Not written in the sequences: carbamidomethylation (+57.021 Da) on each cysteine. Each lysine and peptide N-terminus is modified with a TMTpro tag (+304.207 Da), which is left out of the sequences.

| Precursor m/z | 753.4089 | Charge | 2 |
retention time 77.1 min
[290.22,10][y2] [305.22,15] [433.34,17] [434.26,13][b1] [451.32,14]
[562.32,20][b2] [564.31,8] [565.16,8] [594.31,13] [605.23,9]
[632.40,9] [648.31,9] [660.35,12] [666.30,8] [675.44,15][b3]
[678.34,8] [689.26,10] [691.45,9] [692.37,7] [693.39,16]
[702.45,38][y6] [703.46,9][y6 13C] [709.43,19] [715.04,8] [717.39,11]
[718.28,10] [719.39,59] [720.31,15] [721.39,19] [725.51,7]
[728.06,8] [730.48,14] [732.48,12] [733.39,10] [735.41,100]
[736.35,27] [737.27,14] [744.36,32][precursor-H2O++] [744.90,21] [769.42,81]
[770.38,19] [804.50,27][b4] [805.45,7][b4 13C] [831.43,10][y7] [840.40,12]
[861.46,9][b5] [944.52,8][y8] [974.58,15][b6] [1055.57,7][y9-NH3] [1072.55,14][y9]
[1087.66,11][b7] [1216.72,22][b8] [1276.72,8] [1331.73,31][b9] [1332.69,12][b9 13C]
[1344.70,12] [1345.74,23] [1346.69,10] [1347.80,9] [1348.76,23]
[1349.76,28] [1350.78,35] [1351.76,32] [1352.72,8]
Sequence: EQIEGLIEDR
Confidence: confident
PTMs: only the fixed ones
Chemical formula: C58[13C]7H109N15[15N]2O23
Calculated mass: 1504.8058 Da
Matched intensity: 27%
Cleavages seen: 9 of 9
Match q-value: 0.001
Protein's organism: Homo sapiens
Measured neutral mass: 1504.803 Da
Order taken from the database: none

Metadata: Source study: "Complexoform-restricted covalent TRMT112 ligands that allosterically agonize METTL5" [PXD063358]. Species sampled: Homo sapiens. Recorded for this sample: strain: Ramos; material: cells; extract: streptavidin enrichment of probe-labelled proteins (protein-directed ABPP); method: TMT multiplex, MS3, Orbitrap; multiplexed conditions: DMSO or competitors FWG-1A, FWG-1B, FWG-2A, FWG-2B (50 µM, 3 h) followed by alkyne probes FWG-3A, FWG-3B, FWG-4A, FWG-4B (10 µM, 1 h); fraction: 03. Protein cleavage by trypsin. Peptide fragmentation: CID. Low-resolution MS/MS; allow 0.5 m/z on fragment masses.